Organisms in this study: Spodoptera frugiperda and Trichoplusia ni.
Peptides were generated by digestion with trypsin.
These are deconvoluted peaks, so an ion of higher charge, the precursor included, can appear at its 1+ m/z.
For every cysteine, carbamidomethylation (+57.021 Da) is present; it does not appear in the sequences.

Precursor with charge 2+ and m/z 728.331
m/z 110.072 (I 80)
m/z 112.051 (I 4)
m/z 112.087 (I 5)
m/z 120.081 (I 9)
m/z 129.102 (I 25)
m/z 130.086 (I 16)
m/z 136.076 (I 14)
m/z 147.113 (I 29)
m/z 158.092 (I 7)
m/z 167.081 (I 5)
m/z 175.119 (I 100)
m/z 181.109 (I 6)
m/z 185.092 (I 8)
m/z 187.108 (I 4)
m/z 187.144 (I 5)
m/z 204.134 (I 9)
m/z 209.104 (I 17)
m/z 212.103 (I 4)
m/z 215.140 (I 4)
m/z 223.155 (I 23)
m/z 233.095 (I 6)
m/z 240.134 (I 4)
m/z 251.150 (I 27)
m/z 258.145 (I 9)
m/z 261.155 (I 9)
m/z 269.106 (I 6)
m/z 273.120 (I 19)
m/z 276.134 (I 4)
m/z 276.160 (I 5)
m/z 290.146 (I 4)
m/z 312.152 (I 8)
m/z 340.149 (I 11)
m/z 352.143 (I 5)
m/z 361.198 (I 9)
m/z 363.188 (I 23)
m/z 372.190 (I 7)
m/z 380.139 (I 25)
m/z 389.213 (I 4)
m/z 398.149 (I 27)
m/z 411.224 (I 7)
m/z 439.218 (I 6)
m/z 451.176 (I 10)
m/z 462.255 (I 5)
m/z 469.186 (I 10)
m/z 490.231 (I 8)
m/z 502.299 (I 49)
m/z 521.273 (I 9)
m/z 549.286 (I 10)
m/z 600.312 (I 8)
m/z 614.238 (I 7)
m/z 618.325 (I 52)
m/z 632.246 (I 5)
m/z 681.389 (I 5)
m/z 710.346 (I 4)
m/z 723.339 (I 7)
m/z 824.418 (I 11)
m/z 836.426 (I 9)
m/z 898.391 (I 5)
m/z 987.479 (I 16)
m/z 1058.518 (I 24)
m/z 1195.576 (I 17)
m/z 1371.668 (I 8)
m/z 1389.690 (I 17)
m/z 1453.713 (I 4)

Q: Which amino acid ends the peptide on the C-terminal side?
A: It is lysine (K).

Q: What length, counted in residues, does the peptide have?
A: Its length is 12 residues.

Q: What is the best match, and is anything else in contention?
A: EMHAYFQSVSEK [0.99]

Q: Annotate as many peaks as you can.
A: {"110.07": "imm H", "120.08": "imm F", "129.10": "y1-H2O", "130.09": "y1-NH3", "136.08": "imm Y", "147.11": "y1", "233.10": "a2", "258.15": "y2-H2O", "363.19": "y3", "380.14": "b3-H2O", "398.15": "b3", "451.18": "b4-H2O", "462.26": "y4", "469.19": "b4", "549.29": "y5", "614.24": "b5-H2O", "632.25": "b5", "824.42": "y7", "987.48": "y8", "1058.52": "y9", "1195.58": "y10"}

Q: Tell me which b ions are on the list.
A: b3, b4 and b5.